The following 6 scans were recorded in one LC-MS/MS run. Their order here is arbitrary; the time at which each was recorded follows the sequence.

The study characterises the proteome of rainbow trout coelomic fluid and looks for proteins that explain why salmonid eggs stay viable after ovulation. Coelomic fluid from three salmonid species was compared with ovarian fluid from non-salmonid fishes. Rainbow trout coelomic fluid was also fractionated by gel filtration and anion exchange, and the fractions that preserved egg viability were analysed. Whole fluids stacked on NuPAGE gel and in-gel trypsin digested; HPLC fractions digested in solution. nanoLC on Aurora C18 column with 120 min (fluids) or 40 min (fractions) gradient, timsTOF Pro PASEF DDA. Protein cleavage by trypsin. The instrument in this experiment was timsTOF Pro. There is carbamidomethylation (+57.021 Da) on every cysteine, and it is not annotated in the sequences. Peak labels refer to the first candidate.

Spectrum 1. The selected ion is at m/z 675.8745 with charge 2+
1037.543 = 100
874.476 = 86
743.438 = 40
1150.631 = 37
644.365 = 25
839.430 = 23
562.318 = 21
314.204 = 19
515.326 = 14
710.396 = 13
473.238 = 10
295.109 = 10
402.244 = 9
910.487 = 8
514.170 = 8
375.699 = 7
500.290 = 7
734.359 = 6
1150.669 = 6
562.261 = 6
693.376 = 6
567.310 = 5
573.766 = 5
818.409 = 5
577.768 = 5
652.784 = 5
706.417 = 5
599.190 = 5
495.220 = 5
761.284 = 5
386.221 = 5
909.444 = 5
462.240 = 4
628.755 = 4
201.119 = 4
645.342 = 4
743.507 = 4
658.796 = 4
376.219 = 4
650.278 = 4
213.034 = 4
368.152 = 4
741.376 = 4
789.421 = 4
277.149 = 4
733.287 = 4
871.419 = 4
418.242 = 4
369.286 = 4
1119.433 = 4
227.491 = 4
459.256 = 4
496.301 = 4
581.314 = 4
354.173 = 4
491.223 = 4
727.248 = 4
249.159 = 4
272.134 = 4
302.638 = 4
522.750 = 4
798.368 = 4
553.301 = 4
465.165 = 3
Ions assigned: 1037.543 y8+, 874.476 y7+, 743.438 y6+, 1150.631 y9+, 644.365 y5+, 314.204 b3+, 515.326 y4+, 473.238 int(MVEI), 295.109 int(YM), 402.244 y3+, 567.310 y9-NH3++, 818.409 b7-H2O+, 201.119 b2+, 376.219 int(VIY), 459.256 b4-H2O+, 272.134 y2-NH3+
Peptide: TVIYMVEILNR
Probability: 99%
Alternatives: nothing close
Eluted at 78.0 min

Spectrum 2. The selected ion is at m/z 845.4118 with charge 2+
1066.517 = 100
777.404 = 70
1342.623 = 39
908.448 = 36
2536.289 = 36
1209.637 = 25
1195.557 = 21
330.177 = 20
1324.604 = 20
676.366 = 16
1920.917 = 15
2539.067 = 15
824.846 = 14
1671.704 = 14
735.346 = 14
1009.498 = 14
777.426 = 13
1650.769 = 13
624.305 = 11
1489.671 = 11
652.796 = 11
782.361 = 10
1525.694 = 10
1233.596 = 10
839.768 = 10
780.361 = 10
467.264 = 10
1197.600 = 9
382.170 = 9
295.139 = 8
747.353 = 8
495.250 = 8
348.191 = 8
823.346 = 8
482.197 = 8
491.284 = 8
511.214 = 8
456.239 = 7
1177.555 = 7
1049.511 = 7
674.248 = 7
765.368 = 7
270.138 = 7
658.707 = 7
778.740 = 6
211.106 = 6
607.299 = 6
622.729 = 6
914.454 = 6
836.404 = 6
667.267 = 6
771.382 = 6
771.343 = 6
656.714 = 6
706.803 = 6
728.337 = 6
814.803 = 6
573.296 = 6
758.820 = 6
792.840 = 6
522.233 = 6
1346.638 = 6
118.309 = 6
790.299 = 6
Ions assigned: 1066.517 y11+, 777.404 y8+, 1342.623 y13+, 908.448 y9+, 1195.557 y12+, 330.177 b3-H2O+, 1324.604 y13-H2O+, 676.366 y7+, 1009.498 y10+, 624.305 b5+, 1489.671 y14+, 782.361 b7+, 1525.694 b15-H2O+, 780.361 y15-NH3++, 348.191 b3+, 491.284 y5+, 511.214 int(SFFE), 1177.555 y12-H2O+, 1049.511 y11-NH3+, 836.404 precursor-H2O++
Peptide: ISFFEGTMTANSGSIK
Probability: 99%
Alternatives: nothing close
Eluted at 66.4 min

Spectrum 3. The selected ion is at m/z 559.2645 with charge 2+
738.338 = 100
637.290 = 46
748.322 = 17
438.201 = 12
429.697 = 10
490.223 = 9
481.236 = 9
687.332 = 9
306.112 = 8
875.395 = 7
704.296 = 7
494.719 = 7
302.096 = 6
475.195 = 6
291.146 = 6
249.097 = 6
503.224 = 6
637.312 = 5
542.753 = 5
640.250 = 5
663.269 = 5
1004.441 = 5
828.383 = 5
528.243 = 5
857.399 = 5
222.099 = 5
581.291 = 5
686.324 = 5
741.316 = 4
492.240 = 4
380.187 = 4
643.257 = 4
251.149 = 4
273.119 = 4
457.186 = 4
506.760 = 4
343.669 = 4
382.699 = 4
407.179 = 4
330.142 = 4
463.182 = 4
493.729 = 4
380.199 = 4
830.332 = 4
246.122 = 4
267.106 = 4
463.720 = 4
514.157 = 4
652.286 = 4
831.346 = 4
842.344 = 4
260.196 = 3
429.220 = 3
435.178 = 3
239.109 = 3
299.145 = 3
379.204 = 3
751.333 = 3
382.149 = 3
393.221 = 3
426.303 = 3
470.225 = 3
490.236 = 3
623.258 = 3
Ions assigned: 738.338 y6+, 637.290 y5+, 438.201 y7++, 490.223 y4+, 481.236 b4+, 875.395 y7+, 249.097 int(EH-H2O), 1004.441 y8+, 828.383 b7+, 380.187 b3+, 273.119 y2-NH3+, 463.182 int(FAED), 267.106 int(EH)
Peptide: IEHTFAEDR
Probability: 99%
Alternatives: nothing close
Eluted at 10.0 min

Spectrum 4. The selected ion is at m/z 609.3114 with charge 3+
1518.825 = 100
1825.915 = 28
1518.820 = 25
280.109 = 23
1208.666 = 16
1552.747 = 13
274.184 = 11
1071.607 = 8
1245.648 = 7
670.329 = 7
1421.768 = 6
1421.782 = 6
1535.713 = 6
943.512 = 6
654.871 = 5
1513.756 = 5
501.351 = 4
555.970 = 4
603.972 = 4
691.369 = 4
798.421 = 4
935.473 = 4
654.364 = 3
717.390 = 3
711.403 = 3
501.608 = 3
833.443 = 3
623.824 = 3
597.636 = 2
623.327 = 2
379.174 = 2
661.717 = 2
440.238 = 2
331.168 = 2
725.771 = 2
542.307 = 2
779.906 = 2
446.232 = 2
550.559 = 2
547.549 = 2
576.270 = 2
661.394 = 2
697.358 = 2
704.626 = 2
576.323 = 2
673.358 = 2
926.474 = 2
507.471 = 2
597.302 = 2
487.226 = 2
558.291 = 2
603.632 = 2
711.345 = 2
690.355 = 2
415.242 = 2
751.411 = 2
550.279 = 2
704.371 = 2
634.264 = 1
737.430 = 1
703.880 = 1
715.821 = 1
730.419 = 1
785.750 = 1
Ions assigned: 1518.825 y13+, 1825.915 precursor+, 280.109 a2+, 1208.666 y10+, 1552.747 b13+, 274.184 y2+, 1071.607 y9+, 670.329 int(PRPFGD), 1421.782 y12+, 1535.713 b13-NH3+, 943.512 y8+, 654.871 y11++ isotope, 555.970 y14+++, 654.364 y11++, 711.403 y12++, 833.443 y14++, 446.232 y4+, 576.270 y5-NH3+, 576.323 int(PNVHK), 926.474 y8-NH3+, 603.632 precursor-NH3+++, 690.355 y6+, 751.411 y13-NH3++
Peptide: CFPNVHKPRPFGDVR
Probability: 99%
Alternatives: nothing close
Eluted at 31.0 min

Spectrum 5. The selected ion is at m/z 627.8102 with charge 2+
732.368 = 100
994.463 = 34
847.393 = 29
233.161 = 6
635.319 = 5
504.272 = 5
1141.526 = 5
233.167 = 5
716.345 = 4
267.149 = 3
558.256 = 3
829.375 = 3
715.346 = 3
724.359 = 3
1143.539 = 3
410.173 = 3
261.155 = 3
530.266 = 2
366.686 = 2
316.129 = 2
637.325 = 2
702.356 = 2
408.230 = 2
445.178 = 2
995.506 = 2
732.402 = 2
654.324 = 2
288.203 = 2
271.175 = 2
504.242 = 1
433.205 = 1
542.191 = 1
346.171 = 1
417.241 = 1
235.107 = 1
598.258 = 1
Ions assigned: 732.368 y6+, 994.463 y8+, 847.393 y7+, 635.319 y5+, 504.272 y4+, 1141.526 y9+, 233.167 a2+, 558.256 int(PMSEI), 829.375 y7-H2O+, 715.346 y6-NH3+, 261.155 b2+, 366.686 y6++, 316.129 int(PMS), 408.230 b3+, 288.203 y2+, 271.175 y2-NH3+, 417.241 y3+
Peptide: LFFDPMSEIR
Probability: 99%
Alternatives: nothing close
Eluted at 80.0 min

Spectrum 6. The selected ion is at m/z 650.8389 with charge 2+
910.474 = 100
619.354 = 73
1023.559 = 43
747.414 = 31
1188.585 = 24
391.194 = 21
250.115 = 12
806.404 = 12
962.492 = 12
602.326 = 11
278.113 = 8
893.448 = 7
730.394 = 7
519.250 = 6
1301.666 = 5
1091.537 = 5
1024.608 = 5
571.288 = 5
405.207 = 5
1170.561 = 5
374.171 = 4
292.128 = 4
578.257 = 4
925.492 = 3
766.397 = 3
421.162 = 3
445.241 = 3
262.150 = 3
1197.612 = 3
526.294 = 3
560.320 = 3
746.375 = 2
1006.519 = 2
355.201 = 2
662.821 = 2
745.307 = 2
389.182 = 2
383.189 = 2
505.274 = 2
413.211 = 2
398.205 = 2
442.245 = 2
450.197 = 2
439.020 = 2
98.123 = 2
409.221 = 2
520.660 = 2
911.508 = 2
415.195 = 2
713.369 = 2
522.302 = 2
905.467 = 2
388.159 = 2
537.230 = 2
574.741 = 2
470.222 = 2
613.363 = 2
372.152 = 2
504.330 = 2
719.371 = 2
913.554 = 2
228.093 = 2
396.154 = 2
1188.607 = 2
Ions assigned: 910.474 y7+, 619.354 y5+, 1023.559 y8+, 747.414 y6+, 391.194 b3+, 250.115 a2+, 602.326 y5-NH3+, 278.113 b2+, 893.448 y7-NH3+, 374.171 b3-NH3+, 292.128 int(YQ), 445.241 int(PIFS), 262.150 y2+, 389.182 int(YQP), 505.274 y4-NH3+, 409.221 y3+, 522.302 y4+, 537.230 b4-NH3+
Peptide: NYIYQPIFSR
Probability: 99%
Alternatives: nothing close
Eluted at 60.7 min